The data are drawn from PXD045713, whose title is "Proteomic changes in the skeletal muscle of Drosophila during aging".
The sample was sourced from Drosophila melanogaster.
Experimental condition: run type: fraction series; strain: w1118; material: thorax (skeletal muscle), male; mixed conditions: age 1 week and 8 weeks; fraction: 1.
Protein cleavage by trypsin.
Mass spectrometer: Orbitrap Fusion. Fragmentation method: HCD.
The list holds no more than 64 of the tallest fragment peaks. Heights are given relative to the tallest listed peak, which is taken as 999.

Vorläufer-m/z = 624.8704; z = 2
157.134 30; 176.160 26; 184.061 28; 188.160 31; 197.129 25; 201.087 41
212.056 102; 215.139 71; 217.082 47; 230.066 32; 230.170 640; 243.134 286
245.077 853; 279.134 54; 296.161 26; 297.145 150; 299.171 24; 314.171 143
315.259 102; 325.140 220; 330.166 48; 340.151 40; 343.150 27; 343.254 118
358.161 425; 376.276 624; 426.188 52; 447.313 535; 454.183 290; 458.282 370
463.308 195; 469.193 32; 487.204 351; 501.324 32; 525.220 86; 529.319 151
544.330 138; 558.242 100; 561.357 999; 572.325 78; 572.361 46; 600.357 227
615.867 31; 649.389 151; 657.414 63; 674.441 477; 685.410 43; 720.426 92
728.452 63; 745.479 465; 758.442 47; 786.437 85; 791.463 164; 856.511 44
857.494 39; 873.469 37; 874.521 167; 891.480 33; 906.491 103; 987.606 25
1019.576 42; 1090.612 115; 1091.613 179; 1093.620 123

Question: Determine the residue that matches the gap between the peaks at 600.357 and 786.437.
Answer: The gap amounts to 186.080; the matching residue is tryptophan (W) at residue mass 186.079.

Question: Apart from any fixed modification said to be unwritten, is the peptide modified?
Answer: Yes, it is modified: a TMT 6/10/11-plex tag on the N-terminus and a TMT 6/10/11-plex tag on K7.

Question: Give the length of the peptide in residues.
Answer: Number of residues: 7.

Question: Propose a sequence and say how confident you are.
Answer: [TMT6plex]-LDAAWSK[TMT6plex]
Match probability: 0.99

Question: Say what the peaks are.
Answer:
376.28	y1
463.31	y2
649.39	y3
720.43	y4
791.46	y5
906.49	y6
343.25	b1
458.28	b2
529.32	b3
600.36	b4
786.44	b5
873.47	b6
315.26	a1
501.32	a3
572.36	a4
758.44	a5
615.87	precursor-H2O++
230.17	whole tag